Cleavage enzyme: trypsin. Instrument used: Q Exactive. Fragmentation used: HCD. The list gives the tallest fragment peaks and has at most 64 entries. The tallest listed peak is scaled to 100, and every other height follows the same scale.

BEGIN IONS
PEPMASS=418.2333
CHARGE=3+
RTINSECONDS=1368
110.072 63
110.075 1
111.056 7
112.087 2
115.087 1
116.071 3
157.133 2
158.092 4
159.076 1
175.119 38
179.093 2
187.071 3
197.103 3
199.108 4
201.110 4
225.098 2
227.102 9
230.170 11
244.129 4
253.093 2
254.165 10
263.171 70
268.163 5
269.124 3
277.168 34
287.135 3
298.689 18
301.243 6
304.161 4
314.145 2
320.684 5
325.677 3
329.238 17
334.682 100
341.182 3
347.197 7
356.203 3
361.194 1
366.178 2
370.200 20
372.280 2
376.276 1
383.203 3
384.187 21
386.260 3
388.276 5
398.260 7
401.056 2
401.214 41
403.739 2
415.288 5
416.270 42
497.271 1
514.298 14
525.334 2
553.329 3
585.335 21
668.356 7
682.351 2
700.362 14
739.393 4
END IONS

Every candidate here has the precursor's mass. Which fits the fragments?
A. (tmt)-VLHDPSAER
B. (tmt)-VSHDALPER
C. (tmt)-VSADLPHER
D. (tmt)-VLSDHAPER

B

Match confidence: 0.99
Fragment annotation: 110.07 (immonium H); 112.09 (immonium R-NH3); 158.09 (y(1)-NH3); 159.08 (internal DA-CO); 175.12 (y(1)); 187.07 (internal DA); 197.10 (internal SH-CO); 199.11 (internal PE-CO); 201.11 (y(3)^2); 225.10 (internal SH); 227.10 (internal PE); 230.17 (intact tag); 253.09 (internal HD); 268.16 (b(3)-H2O^2); 277.17 (b(3)^2); 287.14 (y(2)-NH3); 301.24 (a(1)); 304.16 (y(2)); 325.68 (b(4)-H2O^2); 329.24 (b(1)); 334.68 (b(4)^2); 361.19 (b(5)-H2O^2); 370.20 (b(5)^2); 383.20 (y(3)-H2O); 384.19 (y(3)-NH3); 388.28 (a(2)); 398.26 (b(2)-H2O); 401.21 (y(3)); 416.27 (b(2)); 497.27 (y(4)-NH3); 514.30 (y(4)); 525.33 (a(3)); 553.33 (b(3)); 585.34 (y(5)); 668.36 (b(4)); 682.35 (y(6)-H2O); 700.36 (y(6)); 739.39 (b(5))